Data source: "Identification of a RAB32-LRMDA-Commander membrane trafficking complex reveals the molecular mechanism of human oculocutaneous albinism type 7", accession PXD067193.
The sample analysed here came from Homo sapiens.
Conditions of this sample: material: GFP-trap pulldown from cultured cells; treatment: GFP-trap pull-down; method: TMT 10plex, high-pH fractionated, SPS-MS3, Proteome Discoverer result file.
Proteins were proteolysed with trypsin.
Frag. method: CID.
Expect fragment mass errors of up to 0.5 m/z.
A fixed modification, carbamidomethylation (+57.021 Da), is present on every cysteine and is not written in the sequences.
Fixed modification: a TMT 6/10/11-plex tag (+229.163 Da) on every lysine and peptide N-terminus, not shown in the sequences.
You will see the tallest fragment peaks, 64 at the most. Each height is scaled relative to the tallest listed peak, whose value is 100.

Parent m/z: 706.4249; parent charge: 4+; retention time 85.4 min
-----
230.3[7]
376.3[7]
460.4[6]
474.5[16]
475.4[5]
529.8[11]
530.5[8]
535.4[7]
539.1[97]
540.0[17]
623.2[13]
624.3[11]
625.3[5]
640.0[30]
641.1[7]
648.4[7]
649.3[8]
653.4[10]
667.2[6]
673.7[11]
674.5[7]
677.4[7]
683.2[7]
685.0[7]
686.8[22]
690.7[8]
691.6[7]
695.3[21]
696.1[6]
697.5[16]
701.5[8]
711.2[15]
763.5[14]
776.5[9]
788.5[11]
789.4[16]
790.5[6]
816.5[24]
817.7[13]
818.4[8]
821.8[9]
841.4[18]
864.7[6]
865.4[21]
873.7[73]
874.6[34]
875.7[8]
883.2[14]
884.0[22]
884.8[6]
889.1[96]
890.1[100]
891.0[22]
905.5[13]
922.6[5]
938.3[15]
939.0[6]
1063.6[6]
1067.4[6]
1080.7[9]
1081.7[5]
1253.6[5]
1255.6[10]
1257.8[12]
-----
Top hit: AAYLQETGKPLDETLKK at M+1 - fairly high
PTMs: only the fixed ones; Bonds covered: 10 of 16; Protein: Annexin A1 (ANXA1, P04083); Residues: 82-98; Stretches of unproven order: A2-Y3, T7-G8, P10-D12, T14-K16
Peaks accounted for:
ion	m/z
y1	376.3
y4(2+)	474.5
b3	535.4
y5(2+)	539.1
y11(3+)	640.0
b4	648.4
y8(2+)	701.5
b9(2+)	711.2
y14(3+)	763.5
b5	776.5
y16(3+)	841.4
b12(2+)	873.7
b6	905.5
b13(2+)	938.3
b8	1063.6